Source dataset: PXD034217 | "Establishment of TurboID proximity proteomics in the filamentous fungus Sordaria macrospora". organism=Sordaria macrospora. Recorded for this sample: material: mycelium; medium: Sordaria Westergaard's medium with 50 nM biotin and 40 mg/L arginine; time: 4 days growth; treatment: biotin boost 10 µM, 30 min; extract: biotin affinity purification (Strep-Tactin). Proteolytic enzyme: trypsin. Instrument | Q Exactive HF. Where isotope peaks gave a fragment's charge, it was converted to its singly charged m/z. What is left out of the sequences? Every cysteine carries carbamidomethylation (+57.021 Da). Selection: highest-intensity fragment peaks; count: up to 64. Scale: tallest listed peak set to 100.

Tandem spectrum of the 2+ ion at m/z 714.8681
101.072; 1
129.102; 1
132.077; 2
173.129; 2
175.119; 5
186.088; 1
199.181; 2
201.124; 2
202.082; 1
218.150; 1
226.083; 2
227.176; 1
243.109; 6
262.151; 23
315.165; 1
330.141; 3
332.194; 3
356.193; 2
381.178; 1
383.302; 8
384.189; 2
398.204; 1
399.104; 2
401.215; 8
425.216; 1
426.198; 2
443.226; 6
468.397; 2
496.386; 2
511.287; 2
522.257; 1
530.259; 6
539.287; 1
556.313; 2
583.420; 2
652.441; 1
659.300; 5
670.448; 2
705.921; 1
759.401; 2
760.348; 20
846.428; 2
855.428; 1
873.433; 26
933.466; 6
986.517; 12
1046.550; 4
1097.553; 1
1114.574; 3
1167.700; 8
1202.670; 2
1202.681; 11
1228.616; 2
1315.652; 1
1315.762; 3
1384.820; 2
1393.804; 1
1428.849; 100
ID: LSNQLLTEEPER [99%]
Modified residues: none | Error: -2.8 ppm | Cleavages seen: 10 of 11 | Protein match: methionine--tRNA ligase (SMACR_05195, A0A8S8ZUZ7) | Protein positions: 507-518 | Order not fixed by the main ion series: P10-E11
Identified fragments: 175.119 -> y1+, 401.215 -> y3+, 530.259 -> y4+, 659.300 -> y5+, 760.348 -> y6+, 873.433 -> y7+, 986.517 -> y8+, 1114.574 -> y9+, 1228.616 -> y10+, 1315.652 -> y11+, 201.124 -> b2+, 315.165 -> b3+, 443.226 -> b4+, 556.313 -> b5+, 384.189 -> y3-NH3+, 855.428 -> y7-H2O+, 1097.553 -> y9-NH3+, 425.216 -> b4-H2O+, 426.198 -> b4-NH3+, 539.287 -> b5-NH3+, 173.129 -> a2+, 330.141 -> SNQ internal, 356.193 -> NQL internal, 101.072 -> imm. Q